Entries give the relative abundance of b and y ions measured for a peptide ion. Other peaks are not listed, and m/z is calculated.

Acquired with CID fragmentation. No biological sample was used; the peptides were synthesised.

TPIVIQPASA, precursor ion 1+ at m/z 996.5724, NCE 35
(312.192;4.0) <b3>
(345.177;7.0) <y4>
(411.260;19.0) <b4>
(473.235;13.0) <y5>
(524.344;24.0) <b5>
(586.320;5.0) <y6>
(652.403;100.0) <b6>
(685.388;5.0) <y7>
(749.456;4.0) <b7>
(798.472;2.0) <y8>
(820.493;17.0) <b8>
(895.525;1.0) <y9>
(907.525;31.0) <b9>

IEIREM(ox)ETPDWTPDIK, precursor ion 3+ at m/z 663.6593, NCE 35
(243.134;8.0) <b2>
(260.197;15.0) <y2>
(380.205;1.0) <y6^2>
(394.702;2.0) <b6^2>
(459.223;6.0) <b7^2>
(472.277;11.0) <y4>
(486.245;100.0) <y8^2>
(509.747;40.0) <b8^2>
(512.319;2.0) <b4>
(536.769;14.0) <y9^2>
(558.274;2.0) <b9^2>
(573.324;11.0) <y5>
(615.787;11.0) <b10^2>
(641.362;2.0) <b5>
(708.827;9.0) <b11^2>
(759.404;24.0) <y6>
(788.397;2.0) <b6>
(817.380;4.0) <y13^2>
(865.391;15.0) <b14^2>
(874.430;49.0) <y7>
(917.440;7.0) <b7>
(921.933;4.0) <b15^2>
(938.443;7.0) <y15^2>
(971.483;83.0) <y8>
(1018.487;47.0) <b8>
(1072.531;2.0) <y9>
(1230.567;2.0) <b10>

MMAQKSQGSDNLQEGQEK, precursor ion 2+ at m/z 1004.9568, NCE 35
(404.214;5.9) <y3>
(461.235;26.5) <y4>
(462.184;11.8) <b4>
(475.215;1.5) <b9^2>
(532.729;4.4) <b10^2>
(590.278;20.6) <y5>
(646.292;2.9) <b12^2>
(677.311;14.7) <b6>
(718.337;26.5) <y6>
(774.843;17.7) <b14^2>
(805.370;19.1) <b7>
(831.421;20.6) <y7>
(838.398;7.4) <y15^2>
(862.391;13.2) <b8>
(867.383;2.9) <b16^2>
(873.916;32.3) <y16^2>
(931.904;10.3) <b17^2>
(939.437;8.8) <y17^2>
(945.464;54.4) <y8>
(949.423;4.4) <b9>
(1060.491;30.9) <y9>
(1064.450;30.9) <b10>
(1147.523;10.3) <y10>
(1178.493;7.4) <b11>
(1204.544;75.0) <y11>
(1291.577;10.3) <b12>
(1332.603;2.9) <y12>
(1419.635;100.0) <y13>
(1547.730;8.8) <y14>
(1548.678;17.7) <b14>
(1605.700;2.9) <b15>
(1675.788;2.9) <y15>
(1733.758;7.4) <b16>